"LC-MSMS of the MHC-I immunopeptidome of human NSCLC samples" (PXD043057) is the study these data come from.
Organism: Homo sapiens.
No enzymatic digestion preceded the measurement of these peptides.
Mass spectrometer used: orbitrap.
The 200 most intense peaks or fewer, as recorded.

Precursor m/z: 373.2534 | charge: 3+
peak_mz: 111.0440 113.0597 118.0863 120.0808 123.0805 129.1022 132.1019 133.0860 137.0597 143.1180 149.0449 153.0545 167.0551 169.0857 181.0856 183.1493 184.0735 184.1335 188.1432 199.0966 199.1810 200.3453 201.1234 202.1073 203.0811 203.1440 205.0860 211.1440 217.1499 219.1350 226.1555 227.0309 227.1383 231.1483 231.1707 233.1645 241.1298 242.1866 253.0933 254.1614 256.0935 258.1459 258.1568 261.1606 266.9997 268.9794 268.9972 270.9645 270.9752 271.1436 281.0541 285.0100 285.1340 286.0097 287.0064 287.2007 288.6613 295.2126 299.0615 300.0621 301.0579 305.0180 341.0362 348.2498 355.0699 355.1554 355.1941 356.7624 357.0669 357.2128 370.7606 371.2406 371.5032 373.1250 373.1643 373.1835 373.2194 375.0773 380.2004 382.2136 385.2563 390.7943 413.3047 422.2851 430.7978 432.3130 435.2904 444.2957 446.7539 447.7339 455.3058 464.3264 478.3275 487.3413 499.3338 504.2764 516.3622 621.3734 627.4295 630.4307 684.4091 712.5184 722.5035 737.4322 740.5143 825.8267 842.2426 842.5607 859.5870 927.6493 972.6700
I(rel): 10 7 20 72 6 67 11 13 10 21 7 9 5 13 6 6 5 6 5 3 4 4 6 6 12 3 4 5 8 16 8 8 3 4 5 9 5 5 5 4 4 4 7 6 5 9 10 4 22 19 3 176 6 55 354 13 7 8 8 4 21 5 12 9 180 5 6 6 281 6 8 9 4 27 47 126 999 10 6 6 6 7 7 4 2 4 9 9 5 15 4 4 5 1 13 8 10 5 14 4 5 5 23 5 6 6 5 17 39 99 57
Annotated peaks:
118.0863 y1
231.1707 y2
430.7978 y7^2
258.1568 b2
371.2406 b3
499.3338 b4
627.4295 b5
740.5143 b6
370.7606 b6^2
444.2957 b7^2
422.2851 y7-NH3^2
241.1298 b2-NH3
722.5035 b6-H2O
435.2904 b7-H2O^2
712.5184 a6
120.0808 imm(F)
Hits: {"TRLKKLFLV": "90%"}
Elemental formula: C54H96N14O11 | Intensity explained: 6% | Bonds covered: 7 of 8 | Precursor neutral mass: 1116.738 Da | Order not fixed by the main ion series: T1-R2